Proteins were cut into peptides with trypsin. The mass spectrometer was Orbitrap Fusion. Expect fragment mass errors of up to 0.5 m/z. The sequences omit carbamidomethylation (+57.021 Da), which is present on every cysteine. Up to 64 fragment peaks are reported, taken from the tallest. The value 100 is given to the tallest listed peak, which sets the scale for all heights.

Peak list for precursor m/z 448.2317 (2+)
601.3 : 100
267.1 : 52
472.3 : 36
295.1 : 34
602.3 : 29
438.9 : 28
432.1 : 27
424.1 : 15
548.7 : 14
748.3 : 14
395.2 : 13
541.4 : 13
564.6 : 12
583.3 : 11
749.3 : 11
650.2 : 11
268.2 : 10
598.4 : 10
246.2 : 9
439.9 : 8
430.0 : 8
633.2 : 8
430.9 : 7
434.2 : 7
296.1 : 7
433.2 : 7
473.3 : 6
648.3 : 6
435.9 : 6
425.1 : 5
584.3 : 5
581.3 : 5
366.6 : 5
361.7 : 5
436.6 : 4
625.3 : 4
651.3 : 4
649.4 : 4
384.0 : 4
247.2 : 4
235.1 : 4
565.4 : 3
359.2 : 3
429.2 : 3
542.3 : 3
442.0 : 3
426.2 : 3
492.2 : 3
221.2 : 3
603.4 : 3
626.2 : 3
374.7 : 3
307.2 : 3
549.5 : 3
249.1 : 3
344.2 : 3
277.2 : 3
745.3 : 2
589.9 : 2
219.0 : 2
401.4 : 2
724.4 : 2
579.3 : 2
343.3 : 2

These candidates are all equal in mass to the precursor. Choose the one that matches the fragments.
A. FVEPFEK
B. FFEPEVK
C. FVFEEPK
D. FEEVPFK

Option B: FFEPEVK. b and y ions with a match: 6 for A, 9 for B, 5 for C and 5 for D.

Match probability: 98%
Annotated peaks: 246.2: y2 | 267.1: a2 | 277.2: b2-H2O | 295.1: b2 | 424.1: b3 | 425.1: b3 isotope | 472.3: y4 | 473.3: y4 isotope | 583.3: y5-H2O | 601.3: y5 | 602.3: y5 isotope | 650.2: b5 | 651.3: b5 isotope | 748.3: y6